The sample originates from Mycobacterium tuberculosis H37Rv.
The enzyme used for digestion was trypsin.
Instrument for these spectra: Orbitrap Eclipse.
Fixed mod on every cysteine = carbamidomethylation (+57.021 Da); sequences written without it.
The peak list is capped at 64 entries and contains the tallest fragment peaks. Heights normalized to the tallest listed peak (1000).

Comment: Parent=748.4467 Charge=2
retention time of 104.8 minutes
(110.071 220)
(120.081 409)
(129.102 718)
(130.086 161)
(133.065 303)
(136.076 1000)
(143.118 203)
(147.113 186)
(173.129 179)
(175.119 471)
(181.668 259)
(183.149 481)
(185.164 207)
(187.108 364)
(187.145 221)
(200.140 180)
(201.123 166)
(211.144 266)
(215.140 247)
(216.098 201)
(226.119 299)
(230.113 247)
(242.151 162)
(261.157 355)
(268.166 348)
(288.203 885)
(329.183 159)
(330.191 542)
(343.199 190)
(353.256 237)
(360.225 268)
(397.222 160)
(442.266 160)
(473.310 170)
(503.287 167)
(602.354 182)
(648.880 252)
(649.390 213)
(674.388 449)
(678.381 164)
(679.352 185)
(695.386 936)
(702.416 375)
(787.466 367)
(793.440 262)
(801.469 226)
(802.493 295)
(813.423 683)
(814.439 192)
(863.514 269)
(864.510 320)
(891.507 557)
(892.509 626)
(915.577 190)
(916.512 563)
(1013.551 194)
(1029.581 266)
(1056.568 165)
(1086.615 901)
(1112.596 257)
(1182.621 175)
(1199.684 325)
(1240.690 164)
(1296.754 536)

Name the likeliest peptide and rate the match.
AKPLGIEIVTADLR - 0.99

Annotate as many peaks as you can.
175.119 (y1), 200.140 (b2), 268.166 (PLG internal), 288.203 (y2), 648.880 (y12++), 674.388 (y6), 787.466 (y7), 916.512 (y8), 1086.615 (y10), 1296.754 (y12)
Likely interfering peptide: RPLVNDPVYGSQLVTQLVNK (3+, m/z 747.42): 147.113 (y1), 261.157 (y2), 360.225 (y3), 473.310 (y4), 695.386 (b6), 702.416 (y6), 891.507 (b8)